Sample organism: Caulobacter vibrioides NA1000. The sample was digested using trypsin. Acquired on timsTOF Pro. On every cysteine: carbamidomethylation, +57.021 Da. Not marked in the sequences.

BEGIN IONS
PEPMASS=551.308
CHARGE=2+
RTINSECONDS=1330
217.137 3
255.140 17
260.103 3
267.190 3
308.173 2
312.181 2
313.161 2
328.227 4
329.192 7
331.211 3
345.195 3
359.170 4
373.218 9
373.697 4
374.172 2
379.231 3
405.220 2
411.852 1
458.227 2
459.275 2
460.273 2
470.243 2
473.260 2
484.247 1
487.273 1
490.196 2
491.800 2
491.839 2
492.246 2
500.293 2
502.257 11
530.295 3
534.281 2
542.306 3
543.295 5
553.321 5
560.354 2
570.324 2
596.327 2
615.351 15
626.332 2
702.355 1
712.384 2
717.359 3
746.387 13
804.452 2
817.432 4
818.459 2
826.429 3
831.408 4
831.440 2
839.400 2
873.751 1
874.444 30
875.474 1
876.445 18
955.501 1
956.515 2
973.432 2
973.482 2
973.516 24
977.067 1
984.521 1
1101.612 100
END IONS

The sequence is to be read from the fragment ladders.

The precursor is at m/z 551.308, its charge is 2+, and its neutral mass is 1100.601 Da.

Reading the y ions from the C-terminus, with water plus a proton (19.018) as the start:
y? 373.218: +354.200 = residues left unassigned
y? 502.257: +129.039 = E
y? 615.351: +113.094 = L/I
y? 746.387: +131.036 = M
y? 817.432: +71.045 = A
y? 874.444: +57.012 = G
y? 973.516: +99.072 = V
Step from the final y ion to the whole peptide (MH+): 128.09 = K

These steps get as far as KVGAMLE<gap 354.200>, leaving the gaps open. I and L are not distinguished.

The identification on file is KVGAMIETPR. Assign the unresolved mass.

TPR accounts for the 354.200 gap (calc. 354.202).
Total: 1100.601 Da calculated, 1100.601 Da from the precursor.

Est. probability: 99%
Fragment matches:
373.22  y3
502.26  y4
615.35  y5
308.17  y5^2
746.39  y6
373.70  y6^2
817.43  y7
874.44  y8
973.52  y9
487.27  b5
484.25  y4-H2O
955.50  y9-H2O
470.24  b5-NH3
712.38  b7-NH3
459.28  a5
542.31  precursor-H2O^2
1101.61  precursor
374.17  internal MIE